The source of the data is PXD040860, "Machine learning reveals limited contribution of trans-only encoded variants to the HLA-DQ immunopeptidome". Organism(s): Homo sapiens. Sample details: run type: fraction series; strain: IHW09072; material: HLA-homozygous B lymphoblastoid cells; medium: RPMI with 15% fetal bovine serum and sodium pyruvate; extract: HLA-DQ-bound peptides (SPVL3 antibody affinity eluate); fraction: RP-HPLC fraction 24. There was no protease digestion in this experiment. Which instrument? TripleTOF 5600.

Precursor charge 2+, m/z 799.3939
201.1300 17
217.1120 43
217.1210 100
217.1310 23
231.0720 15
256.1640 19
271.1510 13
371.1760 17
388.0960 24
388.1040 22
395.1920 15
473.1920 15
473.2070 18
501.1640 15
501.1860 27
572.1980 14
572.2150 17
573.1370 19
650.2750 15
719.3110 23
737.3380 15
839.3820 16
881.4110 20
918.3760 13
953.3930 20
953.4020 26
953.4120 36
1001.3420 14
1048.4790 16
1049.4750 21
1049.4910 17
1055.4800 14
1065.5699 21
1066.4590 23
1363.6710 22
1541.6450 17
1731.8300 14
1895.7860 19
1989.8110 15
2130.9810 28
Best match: NPGFSSFSEIITTPT (0.90)
Mods: none
Precursor error: +3.8 ppm
Share of listed intensity explained: 31%
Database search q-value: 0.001
Precursor neutral mass: 1596.773 Da
Residues whose order the peaks leave open: N1-F7, S8-E9, I11-T13, P14-T15
Peak identities: 217.1210 y2, 953.4020 b9, 719.3110 b7-H2O, 1066.4590 b10, 1363.6710 b13-H2O, 1049.4750 b10-NH3, 1049.4910 b10-H2O isotope, 1048.4790 b10-H2O, 737.3380 b7